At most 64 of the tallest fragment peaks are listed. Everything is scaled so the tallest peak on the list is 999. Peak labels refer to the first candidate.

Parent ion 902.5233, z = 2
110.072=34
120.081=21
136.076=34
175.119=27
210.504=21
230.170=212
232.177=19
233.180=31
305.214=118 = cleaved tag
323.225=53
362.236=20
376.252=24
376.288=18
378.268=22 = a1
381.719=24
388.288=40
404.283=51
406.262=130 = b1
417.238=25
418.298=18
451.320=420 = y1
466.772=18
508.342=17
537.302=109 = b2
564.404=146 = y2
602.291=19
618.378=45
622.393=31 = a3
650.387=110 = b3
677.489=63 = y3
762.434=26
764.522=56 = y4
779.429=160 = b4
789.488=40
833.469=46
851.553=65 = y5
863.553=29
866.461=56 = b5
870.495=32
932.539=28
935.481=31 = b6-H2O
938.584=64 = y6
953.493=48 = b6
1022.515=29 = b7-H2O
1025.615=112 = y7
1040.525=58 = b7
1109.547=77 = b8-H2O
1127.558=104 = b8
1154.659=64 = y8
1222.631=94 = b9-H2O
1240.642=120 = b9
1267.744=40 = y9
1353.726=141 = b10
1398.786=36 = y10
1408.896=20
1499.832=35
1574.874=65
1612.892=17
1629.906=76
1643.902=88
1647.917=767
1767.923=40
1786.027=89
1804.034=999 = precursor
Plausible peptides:
1) [TMTpro]-TMLESSSSLIK[TMTpro] [0.99]
Formula: C66[13C]14H140N14[15N]4O25S
Calculated mass: 1803.0309 Da
Error: +0.6 ppm
Intensity explained: 62%
Stretches of unproven order: none

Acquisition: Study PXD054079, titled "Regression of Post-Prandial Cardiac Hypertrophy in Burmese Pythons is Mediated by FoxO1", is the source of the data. The sample is from Python bivittatus. Sample conditions: material: heart ventricle tissue; mixed: pooled feeding timepoints (TMT multiplex). Enzymatic digestion was performed using trypsin. Instrument used: Q Exactive HF-X. Processing: isotope clusters collapsed and converted to charge 1; other peaks left as measured.